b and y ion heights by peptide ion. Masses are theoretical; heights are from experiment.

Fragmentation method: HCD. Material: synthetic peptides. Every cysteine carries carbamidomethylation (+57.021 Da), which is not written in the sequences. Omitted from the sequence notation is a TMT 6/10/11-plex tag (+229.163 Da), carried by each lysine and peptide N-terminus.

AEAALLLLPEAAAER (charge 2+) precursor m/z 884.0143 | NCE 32
175.119	56	y1
301.207	43	b1
304.162	4	y2
375.199	5	y3
430.250	69	b2
446.236	6	y4
501.287	53	b3
517.273	50	y5
572.324	85	b4
646.315	3	y6
685.408	96	b5
743.368	95	y7
798.492	100	b6
856.452	56	y8
911.576	90	b7
969.536	55	y9
1024.660	62	b8
1082.620	44	y10
1195.704	27	y11
1250.756	4	b10
1266.742	22	y12
1321.793	1	b11
1337.779	25	y13
1392.830	2	b12
1466.821	18	y14
1592.910	5	b14

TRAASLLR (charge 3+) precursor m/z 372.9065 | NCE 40
175.119	100	y1
244.163	19	b2^2
244.663	4	y4^2
279.682	3	b3^2
288.203	23	y2
315.200	8	b4^2
315.700	2	y6^2
331.218	16	b1
358.716	34	b5^2
393.751	3	y7^2
415.258	4	b6^2
488.319	36	y4
559.356	23	y5
629.393	3	b4
630.393	26	y6
716.425	9	b5
829.509	1	b6

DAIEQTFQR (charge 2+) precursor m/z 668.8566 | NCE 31
175.119	46	y1
303.178	6	y2
345.197	45	b1
416.234	31	b2
450.246	7	y3
529.318	46	b3
551.294	7	y4
658.361	70	b4
679.352	45	y5
786.419	56	b5
808.395	31	y6
887.467	55	b6
921.479	29	y7
992.516	100	y8
1034.536	25	b7
1162.594	30	b8

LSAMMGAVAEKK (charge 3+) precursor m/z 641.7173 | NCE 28
343.254	65	b1
367.270	78	y2^2
376.276	38	y1
430.286	20	b2
431.792	33	y3^2
467.310	49	y4^2
501.323	18	b3
516.845	32	y5^2
580.874	36	y7^2
632.364	37	b4
646.394	41	y8^2
711.914	36	y9^2
747.433	30	y10^2
763.404	13	b5
774.438	26	b11^2
790.949	100	y11^2
862.576	15	y3
891.463	31	b7
933.613	20	y4
990.531	13	b8